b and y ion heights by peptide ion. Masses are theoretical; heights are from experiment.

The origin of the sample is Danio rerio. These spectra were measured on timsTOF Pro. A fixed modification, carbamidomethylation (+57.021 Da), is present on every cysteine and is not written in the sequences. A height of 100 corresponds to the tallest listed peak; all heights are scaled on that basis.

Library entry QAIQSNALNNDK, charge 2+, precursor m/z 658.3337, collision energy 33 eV
262.140 7 [y2]
313.187 44 [b3]
376.183 32 [y3]
441.246 17 [b4]
490.226 52 [y4]
603.310 41 [y5]
642.321 13 [b6]
674.347 67 [y6]
713.358 26 [b7]
788.390 50 [y7]
826.442 6 [b8]
875.422 100 [y8]
940.485 31 [b9]
1003.480 17 [y9]
1116.564 21 [y10]
1187.601 6 [y11]

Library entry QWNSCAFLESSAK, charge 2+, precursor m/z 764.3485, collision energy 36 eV
218.150 45 [y2]
305.182 34 [y3]
315.145 100 [b2]
392.214 75 [y4]
429.188 66 [b3]
516.220 53 [b4]
521.257 50 [y5]
634.341 72 [y6]
676.251 26 [b5]
747.288 34 [b6]
781.409 55 [y7]
852.446 55 [y8]
1007.440 27 [b8]
1012.477 34 [y9]
1099.509 8 [y10]
1213.552 17 [y11]
1381.584 26 [b12]

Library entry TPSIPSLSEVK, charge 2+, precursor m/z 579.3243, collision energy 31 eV
246.181 5 [y2]
286.140 22 [b3]
375.224 31 [y3]
399.224 24 [b4]
462.256 33 [y4]
496.277 13 [b5]
575.340 12 [y5]
583.309 18 [b6]
662.372 22 [y6]
759.425 100 [y7]
783.425 23 [b8]
872.509 20 [y8]
912.467 22 [b9]
959.541 22 [y9]
1011.536 4 [b10]
1056.594 9 [y10]

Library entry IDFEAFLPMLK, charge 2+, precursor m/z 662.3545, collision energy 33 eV
229.118 38 [b2]
260.197 100 [y2]
376.187 53 [b3]
391.237 52 [y3]
488.290 87 [y4]
505.229 54 [b4]
601.374 11 [y5]
723.335 62 [b6]
748.443 29 [y6]
819.480 53 [y7]
836.419 30 [b7]
948.522 35 [y8]
1095.591 25 [y9]

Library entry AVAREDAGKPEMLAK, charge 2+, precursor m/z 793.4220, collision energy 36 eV
218.150 77 [y2]
331.234 37 [y3]
398.251 44 [b4]
462.274 82 [y4]
527.294 89 [b5]
591.317 100 [y5]
642.321 44 [b6]
688.370 97 [y6]
713.358 55 [b7]
770.379 81 [b8]
898.474 71 [b9]
944.523 34 [y9]
995.527 15 [b10]
1059.550 69 [y10]
1124.569 16 [b11]
1188.593 15 [y11]
1255.610 16 [b12]

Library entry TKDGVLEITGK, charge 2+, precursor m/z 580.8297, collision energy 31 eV
230.150 16 [b2]
305.182 59 [y3]
345.177 62 [b3]
402.198 17 [b4]
418.266 79 [y4]
501.267 28 [b5]
547.309 55 [y5]
614.351 31 [b6]
660.393 100 [y6]
743.393 17 [b7]
759.461 19 [y7]
816.483 28 [y8]
856.477 17 [b8]
931.509 50 [y9]
1014.547 10 [b10]

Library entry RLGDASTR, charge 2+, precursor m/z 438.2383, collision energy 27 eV
270.192 34 [b2]
276.167 22 [y2]
327.214 43 [b3]
363.199 21 [y3]
434.236 100 [y4]
442.241 38 [b4]
513.278 57 [b5]
549.263 12 [y5]
600.310 22 [b6]
606.284 21 [y6]
701.358 11 [b7]
719.368 22 [y7]

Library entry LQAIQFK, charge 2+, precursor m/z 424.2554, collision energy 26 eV
242.150 20 [b2]
294.181 17 [y2]
313.187 52 [b3]
422.240 27 [y3]
426.271 9 [b4]
535.324 53 [y4]
554.330 9 [b5]
606.361 100 [y5]
734.420 22 [y6]

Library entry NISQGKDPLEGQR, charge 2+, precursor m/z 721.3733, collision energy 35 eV
228.134 45 [b2]
315.166 39 [b3]
360.199 78 [y3]
489.242 8 [y4]
500.246 30 [b5]
602.326 39 [y5]
628.341 39 [b6]
699.378 100 [y6]
743.368 28 [b7]
814.405 49 [y7]
942.500 28 [y8]
953.505 38 [b9]
999.522 15 [y9]
1082.548 15 [b10]
1127.580 34 [y10]
1214.612 35 [y11]

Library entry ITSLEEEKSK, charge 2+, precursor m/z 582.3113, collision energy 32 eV
215.139 47 [b2]
234.145 43 [y2]
302.171 46 [b3]
362.240 100 [y3]
415.255 14 [b4]
491.282 64 [y4]
544.298 13 [b5]
620.325 58 [y5]
673.340 7 [b6]
749.368 89 [y6]
802.383 21 [b7]
862.452 29 [y7]
930.478 5 [b8]
949.484 29 [y8]
1050.531 24 [y9]